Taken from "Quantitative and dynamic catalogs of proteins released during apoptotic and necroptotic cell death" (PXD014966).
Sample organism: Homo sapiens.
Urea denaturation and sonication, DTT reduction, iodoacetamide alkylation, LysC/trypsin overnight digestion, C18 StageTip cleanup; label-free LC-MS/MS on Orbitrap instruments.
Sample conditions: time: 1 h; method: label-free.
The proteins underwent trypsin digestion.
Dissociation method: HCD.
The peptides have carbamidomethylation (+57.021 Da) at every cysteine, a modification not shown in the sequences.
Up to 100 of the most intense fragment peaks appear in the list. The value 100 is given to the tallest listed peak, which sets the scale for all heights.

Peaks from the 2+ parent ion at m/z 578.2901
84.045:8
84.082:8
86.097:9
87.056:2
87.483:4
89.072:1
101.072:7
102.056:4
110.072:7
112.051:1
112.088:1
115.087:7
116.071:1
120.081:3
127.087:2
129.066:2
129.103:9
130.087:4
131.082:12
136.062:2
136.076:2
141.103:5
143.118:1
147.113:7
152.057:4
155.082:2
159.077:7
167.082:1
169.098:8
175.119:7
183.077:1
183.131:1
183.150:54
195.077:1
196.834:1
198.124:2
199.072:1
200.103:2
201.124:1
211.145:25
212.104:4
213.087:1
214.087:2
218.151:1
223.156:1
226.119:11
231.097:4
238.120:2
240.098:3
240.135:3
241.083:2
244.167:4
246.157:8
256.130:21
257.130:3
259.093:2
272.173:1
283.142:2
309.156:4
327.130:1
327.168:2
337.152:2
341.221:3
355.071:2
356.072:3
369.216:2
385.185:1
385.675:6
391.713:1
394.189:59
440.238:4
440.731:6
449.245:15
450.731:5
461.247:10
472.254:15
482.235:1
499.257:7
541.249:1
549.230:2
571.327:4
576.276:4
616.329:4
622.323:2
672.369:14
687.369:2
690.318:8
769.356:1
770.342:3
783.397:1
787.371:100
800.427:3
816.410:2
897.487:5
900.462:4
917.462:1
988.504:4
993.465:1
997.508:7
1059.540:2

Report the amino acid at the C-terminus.
That is arginine (R).

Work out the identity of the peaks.
y1 +R 175.119
y2 +A 246.157
y4 +SQ 461.247
y5 +D 576.276
y6 +N 690.318
y7 +P 787.371
y7^2+ 394.189
y8 +L 900.462
y8^2+ 450.731
y9 +P 997.508
y9^2+ 499.257
b2 +SA 159.077
b3 +P 256.130
b4 +L 369.216
y6-17^2+ 337.152
y7-18 769.356
y7-17 770.342
y7-18^2+ 385.185
y7-17^2+ 385.675
b3-18 238.120
a2 131.082
a4 341.221
int. AP-28 141.103
int. AP 169.098
int. PL-28 183.150
int. QA 200.103
int. PL 211.145
int. PN 212.104
int. PND 327.130
Imm-Q-17 84.045
Imm-L/I 86.097
Imm-N 87.056
Imm-Q 101.072
Imm-R-17 112.088

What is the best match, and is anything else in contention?
  SAPLPNDSQAR 0.99

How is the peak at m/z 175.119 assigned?
Assignment for m/z 175.119: y1, i.e. the last residue (R), charge 1+.

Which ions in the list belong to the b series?
b2, b3 and b4.

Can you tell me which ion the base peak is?
m/z 787.371 corresponds to y7, i.e. the last 7 residues (PNDSQAR), charge 1+.

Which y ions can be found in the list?
y1, y2, y4, y5, y6, y7, y8 and y9.